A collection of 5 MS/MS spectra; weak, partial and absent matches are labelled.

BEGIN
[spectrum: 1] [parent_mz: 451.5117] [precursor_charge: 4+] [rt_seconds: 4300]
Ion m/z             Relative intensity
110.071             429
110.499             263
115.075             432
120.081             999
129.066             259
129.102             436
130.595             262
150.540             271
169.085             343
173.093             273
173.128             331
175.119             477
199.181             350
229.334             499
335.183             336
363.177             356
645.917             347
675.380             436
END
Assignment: unknown

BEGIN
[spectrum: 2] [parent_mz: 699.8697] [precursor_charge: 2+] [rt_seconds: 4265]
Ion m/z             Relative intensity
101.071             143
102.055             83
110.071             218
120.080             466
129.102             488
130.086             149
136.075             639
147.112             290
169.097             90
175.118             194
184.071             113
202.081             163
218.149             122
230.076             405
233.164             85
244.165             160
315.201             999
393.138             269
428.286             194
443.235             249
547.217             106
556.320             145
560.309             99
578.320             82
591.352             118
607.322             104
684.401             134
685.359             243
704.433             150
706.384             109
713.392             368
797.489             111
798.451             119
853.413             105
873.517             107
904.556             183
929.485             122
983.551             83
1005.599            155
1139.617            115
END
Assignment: NDYTSLLYIPAK via the M+1 peak
Certainty: probable
Calculated mass: 1396.7238 Da
Explained intensity: 53%
Assignments: 129.102 = y1-H2O; 130.086 = y1-NH3; 136.075 = Imm-Y; 147.112 = y1; 169.097 = int. PA; 202.081 = a2; 218.149 = y2; 230.076 = b2; 315.201 = y3; 393.138 = b3; 428.286 = y4; 591.352 = y5; 704.433 = y6; 904.556 = y8; 1005.599 = y9

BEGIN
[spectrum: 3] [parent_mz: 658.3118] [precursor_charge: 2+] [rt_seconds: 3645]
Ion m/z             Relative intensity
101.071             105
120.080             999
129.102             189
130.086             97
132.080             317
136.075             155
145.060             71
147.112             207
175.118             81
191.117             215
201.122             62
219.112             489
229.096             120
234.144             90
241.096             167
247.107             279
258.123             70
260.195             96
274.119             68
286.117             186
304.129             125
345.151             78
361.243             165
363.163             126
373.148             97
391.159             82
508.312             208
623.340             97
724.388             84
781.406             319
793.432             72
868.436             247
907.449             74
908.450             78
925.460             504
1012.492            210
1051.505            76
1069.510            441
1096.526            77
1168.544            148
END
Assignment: unknown

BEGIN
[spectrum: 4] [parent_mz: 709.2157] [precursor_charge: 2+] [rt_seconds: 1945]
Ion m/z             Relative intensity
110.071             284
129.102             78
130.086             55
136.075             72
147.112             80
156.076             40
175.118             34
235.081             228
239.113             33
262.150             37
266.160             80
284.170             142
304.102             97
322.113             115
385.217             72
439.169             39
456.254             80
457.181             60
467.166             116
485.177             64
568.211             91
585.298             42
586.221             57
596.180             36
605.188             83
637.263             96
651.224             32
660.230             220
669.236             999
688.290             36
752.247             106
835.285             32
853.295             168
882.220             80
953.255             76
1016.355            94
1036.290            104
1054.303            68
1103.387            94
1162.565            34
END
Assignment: no peptide assigned

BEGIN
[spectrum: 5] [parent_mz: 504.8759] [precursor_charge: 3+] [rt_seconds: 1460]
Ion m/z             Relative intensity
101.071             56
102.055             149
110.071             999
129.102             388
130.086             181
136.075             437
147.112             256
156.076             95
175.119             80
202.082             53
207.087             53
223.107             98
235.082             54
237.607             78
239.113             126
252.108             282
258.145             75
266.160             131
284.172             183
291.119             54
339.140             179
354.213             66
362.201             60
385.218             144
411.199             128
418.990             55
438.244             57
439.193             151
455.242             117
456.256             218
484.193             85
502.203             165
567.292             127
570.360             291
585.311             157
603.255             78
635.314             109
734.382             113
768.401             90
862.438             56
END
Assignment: unassigned

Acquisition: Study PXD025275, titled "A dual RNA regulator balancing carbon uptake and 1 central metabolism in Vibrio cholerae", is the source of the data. Sample origin: Vibrio cholerae O1 biovar El Tor str. N16961. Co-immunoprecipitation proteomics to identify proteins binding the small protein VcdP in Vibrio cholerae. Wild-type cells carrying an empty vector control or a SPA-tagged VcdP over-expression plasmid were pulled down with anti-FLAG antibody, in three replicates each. Sample details: material: cell lysate immunoprecipitate; genotype: wild type with SPA-tagged vcdP over-expression plasmid; treatment: anti-FLAG pull-down; medium: LB; time: mid-log phase. Enzymatic digestion was performed using trypsin. For these measurements the instrument was Q Exactive Plus and fragmentation was done by HCD.